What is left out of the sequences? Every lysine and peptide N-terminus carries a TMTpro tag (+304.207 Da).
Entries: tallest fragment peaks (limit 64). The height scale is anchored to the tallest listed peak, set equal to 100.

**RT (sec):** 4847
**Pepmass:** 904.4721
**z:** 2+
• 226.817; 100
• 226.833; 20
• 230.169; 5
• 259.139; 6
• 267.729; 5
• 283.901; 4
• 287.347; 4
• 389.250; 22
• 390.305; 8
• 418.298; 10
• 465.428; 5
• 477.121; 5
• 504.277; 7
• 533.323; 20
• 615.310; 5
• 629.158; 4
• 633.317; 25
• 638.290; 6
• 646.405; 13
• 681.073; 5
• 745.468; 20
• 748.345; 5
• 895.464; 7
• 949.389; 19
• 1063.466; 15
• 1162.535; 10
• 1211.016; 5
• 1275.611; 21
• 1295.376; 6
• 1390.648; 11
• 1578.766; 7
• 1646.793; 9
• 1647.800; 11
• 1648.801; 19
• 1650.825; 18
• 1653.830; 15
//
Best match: IDIVPW[Dioxidation]DEDITR
Reliability: good
Formula: C74[13C]7H127N17[15N]2O27
Calculated monoisotopic mass: 1806.9324 Da
Error: -1.5 ppm
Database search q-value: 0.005
Protein: Transcription termination/antitermination protein NusA (nusA, Q6MMS7)
Protein positions: 276-287
Residues whose order the peaks leave open: P5-W6, I10-R12
Peak assignments: y2-NH3 259.14; y3 389.25; a1 390.31; b1 418.30; y4 504.28; b2 533.32; y5-H2O 615.31; y5 633.32; b3 646.41; b4 745.47; y6 748.35; precursor-H2O^2 895.46; y7-NH3 949.39; y8 1063.47; y9 1162.54; y10 1275.61; y11 1390.65

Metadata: Protease used: trypsin. Spectra from Orbitrap Fusion Lumos.